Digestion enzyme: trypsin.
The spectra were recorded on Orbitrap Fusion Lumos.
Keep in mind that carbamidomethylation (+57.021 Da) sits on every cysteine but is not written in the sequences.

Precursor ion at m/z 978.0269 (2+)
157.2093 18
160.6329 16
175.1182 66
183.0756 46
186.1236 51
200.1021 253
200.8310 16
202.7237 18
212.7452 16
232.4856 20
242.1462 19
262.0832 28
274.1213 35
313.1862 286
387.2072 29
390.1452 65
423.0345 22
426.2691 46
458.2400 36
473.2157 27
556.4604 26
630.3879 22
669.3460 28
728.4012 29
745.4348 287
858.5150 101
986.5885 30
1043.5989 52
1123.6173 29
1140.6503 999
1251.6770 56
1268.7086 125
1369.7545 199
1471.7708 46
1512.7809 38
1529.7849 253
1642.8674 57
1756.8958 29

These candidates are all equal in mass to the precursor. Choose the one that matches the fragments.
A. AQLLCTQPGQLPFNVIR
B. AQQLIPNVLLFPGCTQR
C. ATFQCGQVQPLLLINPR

Candidate A.

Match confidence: 0.99
Peak identities:
175.1182: y(1)
183.0756: b(2)-NH3
200.1021: b(2)
262.0832: internal CT
274.1213: internal LC
313.1862: b(3)
387.2072: internal LLC
390.1452: internal CTQ
426.2691: b(4)
458.2400: internal PFNV
728.4012: y(6)-NH3
745.4348: y(6)
858.5150: y(7)
1043.5989: y(9)
1123.6173: y(10)-NH3
1140.6503: y(10)
1251.6770: y(11)-NH3
1268.7086: y(11)
1369.7545: y(12)
1529.7849: y(13)
1642.8674: y(14)